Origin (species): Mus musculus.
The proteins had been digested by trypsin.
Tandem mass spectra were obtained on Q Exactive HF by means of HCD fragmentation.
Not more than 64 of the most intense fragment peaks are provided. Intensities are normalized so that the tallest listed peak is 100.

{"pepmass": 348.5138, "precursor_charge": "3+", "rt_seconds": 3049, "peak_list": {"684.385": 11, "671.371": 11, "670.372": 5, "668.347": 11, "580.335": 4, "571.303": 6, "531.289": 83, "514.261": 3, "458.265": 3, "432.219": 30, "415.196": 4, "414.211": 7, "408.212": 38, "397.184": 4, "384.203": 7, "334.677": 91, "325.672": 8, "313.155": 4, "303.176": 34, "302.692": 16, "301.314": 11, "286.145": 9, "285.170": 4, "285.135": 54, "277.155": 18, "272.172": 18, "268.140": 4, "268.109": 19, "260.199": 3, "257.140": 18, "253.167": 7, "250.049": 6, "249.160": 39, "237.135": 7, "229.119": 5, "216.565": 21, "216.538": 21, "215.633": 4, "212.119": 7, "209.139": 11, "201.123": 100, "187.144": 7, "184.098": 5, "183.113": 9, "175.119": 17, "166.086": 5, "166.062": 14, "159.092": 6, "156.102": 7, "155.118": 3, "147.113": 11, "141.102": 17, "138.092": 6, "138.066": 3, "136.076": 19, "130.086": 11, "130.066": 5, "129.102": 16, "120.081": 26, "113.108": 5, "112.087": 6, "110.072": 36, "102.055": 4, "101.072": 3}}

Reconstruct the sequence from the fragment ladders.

Precursor: m/z 348.5138; charge: 3+; neutral mass: 1042.520 Da.

The y ions, taken from the C-terminus, build up from water plus a proton (19.018):
y1 175.119: +156.101 = R
y2 303.176: +128.057 = Q
y3 432.219: +129.043 = E
y4 531.289: +99.070 = V
y5 668.347: +137.058 = H
What remains between the final y ion and the whole peptide (MH+)? 375.18 = residues not identified by this step

What the steps support is [375.18]HVEQR; they leave the rest open.

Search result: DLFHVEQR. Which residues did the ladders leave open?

- DLF: calculated 375.179, observed 375.18
Calculated mass 1042.520 Da; observed 1042.520 Da.

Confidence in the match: 99%
Matched peaks: 101.072 [imm Q], 102.055 [imm E], 110.072 [imm H], 112.087 [imm R-17], 120.081 [imm F], 175.119 [y1], 201.123 [a2], 209.139 [internal HV-28], 229.119 [b2], 237.135 [internal HV], 257.140 [y4-18^2], 285.135 [internal FH], 303.176 [y2], 325.672 [y5-18^2], 334.677 [y5^2], 384.203 [internal FHV], 408.212 [y6^2], 414.211 [y3-18], 415.196 [y3-17], 432.219 [y3], 514.261 [y4-17], 531.289 [y4], 668.347 [y5]